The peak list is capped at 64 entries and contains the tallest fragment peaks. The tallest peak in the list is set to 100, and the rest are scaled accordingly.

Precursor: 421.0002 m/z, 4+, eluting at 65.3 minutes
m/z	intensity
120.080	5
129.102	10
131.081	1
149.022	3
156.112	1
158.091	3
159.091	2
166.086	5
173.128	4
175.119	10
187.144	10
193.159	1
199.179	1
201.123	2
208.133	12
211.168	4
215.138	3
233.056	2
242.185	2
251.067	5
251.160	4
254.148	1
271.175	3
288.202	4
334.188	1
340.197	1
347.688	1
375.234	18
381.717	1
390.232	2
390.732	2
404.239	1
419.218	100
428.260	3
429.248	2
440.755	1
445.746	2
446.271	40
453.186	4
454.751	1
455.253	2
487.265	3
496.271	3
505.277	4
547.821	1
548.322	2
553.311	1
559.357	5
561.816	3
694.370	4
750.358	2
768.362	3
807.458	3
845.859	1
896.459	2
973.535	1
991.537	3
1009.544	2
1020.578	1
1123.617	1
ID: LKWEHITTLIASLR, 99%
Modified residues: none
Explained intensity: 37%
Protein: mitogen-activated protein kinase kinase kinase (MAP3K5, A0A8C0M897)
Stretches of unproven order: L1-K2, E4-H5
Explained peaks:
175.119 y1+
288.202 y2+
375.234 y3+
446.271 y4+
559.357 y5+
242.185 b2+
428.260 b3+
694.370 b5+
347.688 b5++
807.458 b6+
454.751 b7++
1009.544 b8+
505.277 b8++
561.816 b9++
158.091 y1-NH3+
271.175 y2-NH3+
429.248 y4-NH3+
445.746 b7-H2O++
991.537 b8-H2O+
496.271 b8-H2O++
553.311 b9-NH3++
453.186 internal-WEH
159.091 immonium W

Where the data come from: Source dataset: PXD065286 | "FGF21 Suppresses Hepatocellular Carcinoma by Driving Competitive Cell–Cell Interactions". Organism: Canis lupus familiaris. Conditions of this sample: strain: MDCK; material: cells; genotype: FLAG-tagged ASK1 stable expression with tetracycline-inducible Scrib shRNA; extract: biotin switch, anti-FLAG immunoprecipitation of ASK1, trypsin digest. Protease used: trypsin. Source instrument: Q Exactive.